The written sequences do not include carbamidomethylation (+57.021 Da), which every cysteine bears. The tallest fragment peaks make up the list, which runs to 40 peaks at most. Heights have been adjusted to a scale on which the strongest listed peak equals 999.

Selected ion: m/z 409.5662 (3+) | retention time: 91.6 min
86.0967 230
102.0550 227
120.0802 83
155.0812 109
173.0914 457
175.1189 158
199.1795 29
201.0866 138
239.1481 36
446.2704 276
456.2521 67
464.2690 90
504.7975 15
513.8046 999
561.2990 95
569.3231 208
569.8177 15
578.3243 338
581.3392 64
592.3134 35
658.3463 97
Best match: AEVRLPN[Deamidated]GTIR
Certainty: very high, 99%
Modifications: deamidation on N7
Calculated mass: 1225.6779 Da
Error: -0.9 ppm
Bonds covered: 8 of 10
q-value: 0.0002
Protein's organism: Pseudomonas putida
Observed mass: 1225.677 Da
Peak assignments:
* 86.0967 = immonium L/I
* 102.0550 = immonium E
* 173.0914 = a(2)
* 175.1189 = y(1)
* 201.0866 = b(2)
* 446.2704 = y(4)
* 456.2521 = b(4)
* 464.2690 = y(8)^2
* 504.7975 = y(9)-18^2
* 513.8046 = y(9)^2
* 561.2990 = y(5)
* 569.3231 = y(10)-18^2
* 569.8177 = y(10)-17^2
* 578.3243 = y(10)^2
* 658.3463 = y(6)

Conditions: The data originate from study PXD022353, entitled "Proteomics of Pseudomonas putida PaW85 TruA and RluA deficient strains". Sample species: Pseudomonas putida KT2440. The sample: strain: PaW85 (KT2440 isogenic); material: whole cells; genotype: truA deletion; medium: M9 glucose + casamino acids; time: mid-log phase. Proteins were subjected to digestion with trypsin. Instrument of acquisition: LTQ Orbitrap XL.